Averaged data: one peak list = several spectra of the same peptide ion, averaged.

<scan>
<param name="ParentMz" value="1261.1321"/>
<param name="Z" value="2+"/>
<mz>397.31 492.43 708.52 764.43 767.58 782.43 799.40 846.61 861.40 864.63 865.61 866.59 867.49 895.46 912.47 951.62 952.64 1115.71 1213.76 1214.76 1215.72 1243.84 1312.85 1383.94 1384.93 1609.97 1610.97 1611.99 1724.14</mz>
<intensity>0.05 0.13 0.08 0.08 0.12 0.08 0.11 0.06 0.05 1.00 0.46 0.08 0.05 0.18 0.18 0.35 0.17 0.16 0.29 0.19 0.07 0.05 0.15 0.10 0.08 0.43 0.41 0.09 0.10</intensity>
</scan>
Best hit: NPSENQQNPEAVVYSPPALIEPK
Estimated confidence: fairly high, 90%
Modified residues: none
Formula: C111H173N29O38
Calculated mass: 2520.2496 Da
Cleavages seen: 8 of 22
Residues the ladder does not order: N1-Q7, P9-E10, V13-Y14, P17-K23
Annotation:
y8 864.63
y8+i 865.61
y15 1609.97
y15+i 1610.97
y9 951.62
y11 1213.76
y11+i 1214.76
b8-NH3 895.46
b8 912.47
y9+i 952.64
y12 1312.85
y7 767.58
y13 1383.94
y16 1724.14
y13+i 1384.93
y8-H2O 846.61

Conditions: The specimen is from Zea mays. The fragmentation method was HCD. The fragment scans are low resolution (about ±0.5 m/z).